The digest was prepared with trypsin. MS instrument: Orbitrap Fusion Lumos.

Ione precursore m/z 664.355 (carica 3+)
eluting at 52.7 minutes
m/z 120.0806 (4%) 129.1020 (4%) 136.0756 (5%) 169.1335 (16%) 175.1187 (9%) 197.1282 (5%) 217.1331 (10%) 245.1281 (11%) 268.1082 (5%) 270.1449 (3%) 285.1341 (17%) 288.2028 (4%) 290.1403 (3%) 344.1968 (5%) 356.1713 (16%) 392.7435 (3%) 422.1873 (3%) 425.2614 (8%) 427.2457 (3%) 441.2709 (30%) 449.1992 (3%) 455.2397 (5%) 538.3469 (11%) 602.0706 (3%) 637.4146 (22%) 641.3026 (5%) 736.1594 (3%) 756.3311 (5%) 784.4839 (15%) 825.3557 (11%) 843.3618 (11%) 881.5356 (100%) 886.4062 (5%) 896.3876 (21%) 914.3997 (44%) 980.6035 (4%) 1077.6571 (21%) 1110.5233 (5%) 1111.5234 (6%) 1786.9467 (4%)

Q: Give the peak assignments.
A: y1 175.1187, y2 288.2028, y3 425.2614, y4 538.3469, y5 637.4146, y6 784.4839, y6^2 392.7435, y7 881.5356, y7^2 441.2709, y8 980.6035, y9 1077.6571, b2 285.1341, b3 356.1713, b4 455.2397, b6 641.3026, b7 756.3311, b8 843.3618, b8^2 422.1873, b9 914.3997, b11 1110.5233, b8-H2O 825.3557, b9-H2O 896.3876, a4 427.2457, a9 886.4062, internal PV-CO 169.1335, internal PV 197.1282, internal PF-CO 217.1331, internal PF 245.1281, internal VPF 344.1968, F immonium 120.0806, b11 iso1 1111.5234

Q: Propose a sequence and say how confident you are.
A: FHAVGEDSAPVPFVIHLR
Posterior probability: 99%
Could also be: n/a